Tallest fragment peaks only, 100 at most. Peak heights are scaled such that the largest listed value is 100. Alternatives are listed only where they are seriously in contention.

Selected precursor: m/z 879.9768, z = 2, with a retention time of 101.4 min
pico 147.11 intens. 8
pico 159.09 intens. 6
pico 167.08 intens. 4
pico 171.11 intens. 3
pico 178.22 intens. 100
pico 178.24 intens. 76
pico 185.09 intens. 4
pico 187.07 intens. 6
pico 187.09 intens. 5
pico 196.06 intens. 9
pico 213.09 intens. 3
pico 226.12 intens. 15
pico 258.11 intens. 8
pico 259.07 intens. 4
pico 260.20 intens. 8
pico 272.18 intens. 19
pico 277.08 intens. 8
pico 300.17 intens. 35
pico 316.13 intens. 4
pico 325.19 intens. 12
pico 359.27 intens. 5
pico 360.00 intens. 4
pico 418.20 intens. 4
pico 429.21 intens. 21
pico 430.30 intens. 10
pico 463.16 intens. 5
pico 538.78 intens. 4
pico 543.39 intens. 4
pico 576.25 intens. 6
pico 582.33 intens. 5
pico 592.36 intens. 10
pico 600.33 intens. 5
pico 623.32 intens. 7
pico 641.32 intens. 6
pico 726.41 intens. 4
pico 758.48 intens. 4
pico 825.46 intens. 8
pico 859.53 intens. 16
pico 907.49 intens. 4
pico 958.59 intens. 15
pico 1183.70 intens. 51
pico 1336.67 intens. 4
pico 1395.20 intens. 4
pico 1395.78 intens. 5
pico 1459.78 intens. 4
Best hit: LWEM(ox)PQVTNTIAVLK
Chance of being right: 0.99
Modifications: oxidation on M4 | Formula: C80H131N19O23S | Calculated mass: 1757.9386 Da | Precursor error: +0.3 ppm | Matched intensity: 51% | Bond coverage: 11 of 14 | Observed mass: 1757.939 Da
What each peak is: y11 = 1183.70, b2 = 300.17, b3 = 429.21, a2 = 272.18, y8 = 859.53, int(PQ) = 226.12, y9 = 958.59, int(PQV) = 325.19, y4 = 430.30, y11++ = 592.36, y2 = 260.20, y1 = 147.11, int(EM(ox)) = 277.08, immonium W = 159.09, b4 = 576.25, y3 = 359.27, y13-CH4SO = 1395.78, int(WEM(ox)) = 463.16, y13 = 1459.78, int(WE) = 316.13, y7 = 758.48, y5 = 543.39, int(EM(ox)-H2O) = 259.07, int(AV) = 171.11

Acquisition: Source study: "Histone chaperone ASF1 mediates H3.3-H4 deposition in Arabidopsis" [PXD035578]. Sample origin: Arabidopsis thaliana. Experimental condition: strain: Col-0; method: IP-MS, 140 min gradient, Orbitrap. The proteins were cleaved with trypsin. Fragmentation technique: HCD.